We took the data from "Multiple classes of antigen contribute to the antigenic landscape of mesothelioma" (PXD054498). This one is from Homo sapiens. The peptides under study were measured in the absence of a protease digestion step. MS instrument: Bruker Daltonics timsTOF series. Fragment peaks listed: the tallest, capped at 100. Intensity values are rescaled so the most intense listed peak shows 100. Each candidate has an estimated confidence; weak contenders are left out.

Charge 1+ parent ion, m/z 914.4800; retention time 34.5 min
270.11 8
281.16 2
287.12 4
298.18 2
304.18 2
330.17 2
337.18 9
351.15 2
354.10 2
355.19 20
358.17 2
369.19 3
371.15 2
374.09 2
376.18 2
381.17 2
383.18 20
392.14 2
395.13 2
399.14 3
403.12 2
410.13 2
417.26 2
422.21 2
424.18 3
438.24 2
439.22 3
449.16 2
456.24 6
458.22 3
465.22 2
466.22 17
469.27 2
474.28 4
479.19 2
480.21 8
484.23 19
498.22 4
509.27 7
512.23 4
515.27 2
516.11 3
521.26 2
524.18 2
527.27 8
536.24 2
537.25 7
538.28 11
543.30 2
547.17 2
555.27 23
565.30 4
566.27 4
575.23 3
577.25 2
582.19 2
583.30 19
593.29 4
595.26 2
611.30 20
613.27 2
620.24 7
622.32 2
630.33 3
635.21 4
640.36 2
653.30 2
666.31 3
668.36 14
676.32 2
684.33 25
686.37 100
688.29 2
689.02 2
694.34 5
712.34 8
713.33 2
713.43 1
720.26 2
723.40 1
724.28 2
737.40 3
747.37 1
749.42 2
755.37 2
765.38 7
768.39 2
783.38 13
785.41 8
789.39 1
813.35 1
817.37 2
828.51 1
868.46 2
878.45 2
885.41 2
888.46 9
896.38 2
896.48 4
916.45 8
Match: EVPDGITAI (confident)
Mods: none
Molecular formula: C40H67N9O15
Error: -3.2 ppm
Matched intensity: 51%
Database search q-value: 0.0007
Source protein: Sialoadhesin (SIGLEC1, Q9BZZ2)
Residues: 50-58
Taxon: Homo sapiens
Precursor neutral mass: 913.473 Da
Order not shown by the fragments: P3-D4
Ions assigned:
  270.11 internal-PDG
  298.18 a3
  304.18 y3
  383.18 internal-PDGI
  417.26 y4
  474.28 y5
  480.21 b5-H2O
  484.23 internal-PDGIT
  498.22 b5
  555.27 internal-PDGITA
  583.30 a6
  593.29 b6-H2O
  611.30 b6
  668.36 y7-H2O
  686.37 y7
  694.34 b7-H2O
  712.34 b7
  755.37 a8
  765.38 b8-H2O
  783.38 b8
  785.41 y8
  896.48 parent-H2O